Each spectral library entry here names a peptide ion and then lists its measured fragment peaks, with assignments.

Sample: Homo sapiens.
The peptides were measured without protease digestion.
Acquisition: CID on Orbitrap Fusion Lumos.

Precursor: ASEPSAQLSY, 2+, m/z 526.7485
151.081/34,165.055/40,178.264/38,182.081/151 "y1",249.090/34,
269.113/268 "y2",270.107/143 "b3-H2O",288.118/94 "b3",344.180/27,382.196/270 "y3",
396.158/30,403.245/38,412.185/28,425.775/48,436.183/38,
436.208/41,454.192/27 "b5-H2O",454.224/28,472.202/60 "b5",482.688/55,
492.281/33,496.242/34,507.219/53,508.734/62,509.233/75,
510.255/999 "y4",543.240/904 "b6",581.292/91 "y5",649.298/39,668.323/30 "y6",
671.298/400 "b7",709.337/45,747.365/76 "y7-H2O",765.377/665 "y7",784.382/441 "b8",
794.397/40,835.330/33,853.403/51 "b9-H2O",871.414/411 "b9",935.395/27
Assignment confidence: 99%

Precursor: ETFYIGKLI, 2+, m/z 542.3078
151.085/28,178.265/29,186.124/31 "internal GK",231.097/25 "b2",245.186/107 "y2",
299.207/70 "internal IGK",342.144/26,360.155/58 "b3-H2O",373.281/67 "y3",378.165/28 "b3",
394.281/28,401.216/34,412.291/108 "y4-H2O",427.262/31 "y7^2",430.302/999 "y4",
442.185/40,450.188/24,462.761/36,467.755/54 "b8-H2O^2",476.760/71 "b8^2",
495.224/102,513.234/28,519.306/61,523.218/386 "b4-H2O",524.297/94,
608.307/103,636.303/522 "b5-H2O",654.314/130 "b5",693.325/54 "b6-H2O",706.450/152 "y6",
711.331/26 "b6",722.419/40,821.418/115 "b7-H2O",835.504/55,839.429/134 "b7",
853.518/120 "y7",879.509/67,916.494/28,934.504/416 "b8-H2O",952.514/441 "b8"
Assignment confidence: 99%

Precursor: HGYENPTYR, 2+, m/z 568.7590
151.083/444,178.261/999,195.087/208 "b2",340.140/364 "b3-H2O",358.151/93 "b3",
487.194/205 "b4",526.300/48,527.805/42,530.782/46,532.804/46,
536.279/245 "y4",536.792/44,540.811/45,542.235/110,542.276/50,
543.295/54,543.937/42,545.627/48,550.236/56,550.300/102,
550.746/305,550.796/132,550.981/49,551.357/102,553.282/56,
559.261/62,559.370/54,560.283/42,582.198/45,586.771/124,
591.589/42,601.235/145 "b5",604.773/53,622.776/42,650.325/308 "y5",
704.251/42,779.366/495 "y6",934.373/50,942.430/527 "y7",999.451/668 "y8"
Assignment confidence: 99%

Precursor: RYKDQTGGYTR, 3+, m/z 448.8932
151.083/224,175.119/37 "y1",178.256/395,178.266/177,276.165/42 "y2",
280.151/76,282.149/101 "b4^2",320.170/108 "b2",327.191/34,337.197/84,
337.666/86 "b5-NH3^2",341.186/36,361.025/79,363.024/43,366.179/68,
382.685/84 "y7-H2O^2",387.697/125 "b6-H2O^2",387.881/40,399.854/34,400.190/37,
405.530/196,406.194/68,430.807/36,431.085/129,431.208/74,
431.728/36,431.891/46,432.086/724,433.083/999,434.216/80,
437.214/381,496.251/202 "y4",512.781/35,527.991/44,535.763/109,
549.658/71,553.271/549 "y5",563.291/140 "b4",616.758/95,654.319/192 "y6"
Assignment confidence: 99%